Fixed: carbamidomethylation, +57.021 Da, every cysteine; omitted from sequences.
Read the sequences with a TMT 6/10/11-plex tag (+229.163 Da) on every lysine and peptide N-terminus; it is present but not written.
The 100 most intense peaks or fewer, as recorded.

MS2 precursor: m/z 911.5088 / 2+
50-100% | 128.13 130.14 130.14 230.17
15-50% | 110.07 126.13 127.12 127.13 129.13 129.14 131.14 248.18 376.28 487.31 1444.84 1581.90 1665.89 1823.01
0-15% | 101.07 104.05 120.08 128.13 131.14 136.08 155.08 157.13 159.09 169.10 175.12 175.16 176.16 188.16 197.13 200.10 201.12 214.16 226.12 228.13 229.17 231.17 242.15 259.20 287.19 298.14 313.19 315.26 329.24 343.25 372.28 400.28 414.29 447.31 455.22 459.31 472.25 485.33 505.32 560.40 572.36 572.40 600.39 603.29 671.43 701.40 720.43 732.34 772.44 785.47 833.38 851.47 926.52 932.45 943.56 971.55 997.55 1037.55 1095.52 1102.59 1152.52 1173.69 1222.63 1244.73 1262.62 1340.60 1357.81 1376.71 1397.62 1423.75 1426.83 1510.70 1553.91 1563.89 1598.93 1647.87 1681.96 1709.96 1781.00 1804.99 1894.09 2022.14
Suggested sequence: GISLANWMCLAK 0.99
PTMs: only the fixed ones; Molecular formula: C76[13C]8H138N18[15N]2O20S2; Monoisotopic mass: 1821.0047 Da; Organism: Homo sapiens; Measured neutral mass: 1821.003 Da
Interpreted peaks: 376.28 [y1+] | 447.31 [y2+] | 560.40 [y3+] | 720.43 [y4+] | 851.47 [y5+] | 1037.55 [y6+] | 1222.63 [y8+] | 287.19 [b1+] | 400.28 [b2+] | 487.31 [b3+] | 600.39 [b4+] | 671.43 [b5+] | 785.47 [b6+] | 971.55 [b7+] | 1102.59 [b8+] | 1262.62 [b9+] | 259.20 [a1+] | 372.28 [a2+] | 459.31 [a3+] | 572.40 [a4+] | 943.56 [a7+] | 104.05 [M immonium] | 159.09 [W immonium] | 230.17 [tag ion] | 126.13 [reporter ion] | 127.12 [reporter ion] | 127.13 [reporter ion] | 128.13 [reporter ion] | 128.13 [reporter ion] | 129.13 [reporter ion] | 129.14 [reporter ion] | 130.14 [reporter ion] | 130.14 [reporter ion] | 131.14 [reporter ion] | 131.14 [reporter ion] | 231.17 [tag ion isotope]

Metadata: The origin of the sample is Homo sapiens. Sample details: material: esophageal biopsy; multiplexed: Barrett's esophagus, paired adjacent normal and non-Barrett's control biopsies. Proteolysis: trypsin. Data acquired on Q Exactive HF-X. These are deconvoluted peaks, so an ion of higher charge, the precursor included, can appear at its 1+ m/z.